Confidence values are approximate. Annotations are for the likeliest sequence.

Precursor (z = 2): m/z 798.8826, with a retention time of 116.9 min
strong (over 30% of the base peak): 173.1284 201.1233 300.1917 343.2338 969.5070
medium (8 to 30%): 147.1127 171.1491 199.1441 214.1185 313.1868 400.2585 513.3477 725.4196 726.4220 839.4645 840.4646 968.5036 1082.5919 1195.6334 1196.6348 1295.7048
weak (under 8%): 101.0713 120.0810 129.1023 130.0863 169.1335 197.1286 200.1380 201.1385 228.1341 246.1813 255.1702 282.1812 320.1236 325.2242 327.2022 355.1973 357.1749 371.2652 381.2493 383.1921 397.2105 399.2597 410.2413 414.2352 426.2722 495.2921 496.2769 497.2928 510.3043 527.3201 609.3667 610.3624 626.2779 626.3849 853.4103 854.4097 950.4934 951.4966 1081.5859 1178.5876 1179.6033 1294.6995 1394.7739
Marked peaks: 147.11 = y1; 400.26 = y4; 1178.59 = y11; 320.12 = b3; 129.10 = y1-H2O; 130.09 = y1-NH3; 101.07 = Q immonium; 120.08 = F immonium
Shortlist:
  DGFVQDEGTTFPVGK (0.90)
Modified residues: none
Molecular formula: C71H105N17O25
Calculated mass: 1595.7468 Da
Precursor error: +2.4 ppm
Explained intensity: 7%
Precursor neutral mass: 1595.751 Da
Further peaks fit a co-eluting peptide: TVVVNIENPDGIPVK, 2+, precursor 797.44. Ions: 201.12 = b2; 246.18 = y2; 300.19 = b3; 343.23 = y3; 399.26 = b4; 626.38 = b6; 725.42 = y7; 839.46 = y8; 968.50 = y9; 1081.59 = y10; 1195.63 = y11; 1294.70 = y12

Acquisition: The sample under study is from Macaca mulatta. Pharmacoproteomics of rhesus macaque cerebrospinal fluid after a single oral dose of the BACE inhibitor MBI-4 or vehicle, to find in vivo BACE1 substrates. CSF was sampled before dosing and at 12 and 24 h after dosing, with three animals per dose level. Recorded for this sample: material: cerebrospinal fluid. Cleaved with trypsin. The spectra come from Q Exactive, and fragmentation was by HCD.